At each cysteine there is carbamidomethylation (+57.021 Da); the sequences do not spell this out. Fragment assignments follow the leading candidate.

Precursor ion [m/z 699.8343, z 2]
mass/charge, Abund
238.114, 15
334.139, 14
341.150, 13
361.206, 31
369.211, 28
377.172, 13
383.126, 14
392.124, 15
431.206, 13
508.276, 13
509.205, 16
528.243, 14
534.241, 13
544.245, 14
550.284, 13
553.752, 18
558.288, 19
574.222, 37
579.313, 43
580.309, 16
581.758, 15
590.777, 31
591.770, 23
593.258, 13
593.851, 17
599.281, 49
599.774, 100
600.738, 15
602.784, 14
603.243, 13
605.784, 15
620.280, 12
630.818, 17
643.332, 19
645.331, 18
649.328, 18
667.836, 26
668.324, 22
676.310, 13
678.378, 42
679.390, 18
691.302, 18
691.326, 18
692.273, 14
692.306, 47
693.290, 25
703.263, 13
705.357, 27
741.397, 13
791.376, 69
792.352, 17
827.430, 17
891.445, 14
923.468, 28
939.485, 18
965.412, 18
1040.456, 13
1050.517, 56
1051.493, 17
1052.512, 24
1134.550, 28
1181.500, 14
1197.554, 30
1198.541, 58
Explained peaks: y3 (361.206), y4 (508.276), b5 (574.222), y5 (579.313), y10-H2O^2+ (590.777), y10^2+ (599.774), prec-CH4SO^2+ (667.836), y6 (678.378), prec-NH3^2+ (691.326), y9 (1051.493), y10-CH4SO (1134.550), y10-NH3 (1181.500), y10 (1198.541)
Proposed sequence: TVM(ox)EN(-nh3)FVAFVDK 50%

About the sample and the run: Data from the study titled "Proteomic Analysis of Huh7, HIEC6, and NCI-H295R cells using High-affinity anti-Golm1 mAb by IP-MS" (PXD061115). This sample is of Homo sapiens origin. Recorded for this sample: strain: NCI-H295R; treatment: control IgG pull-down; extract: immunoprecipitation. Enzymatic digestion was performed using trypsin. The mass spectrometer used for acquisition was Bruker Daltonics timsTOF series.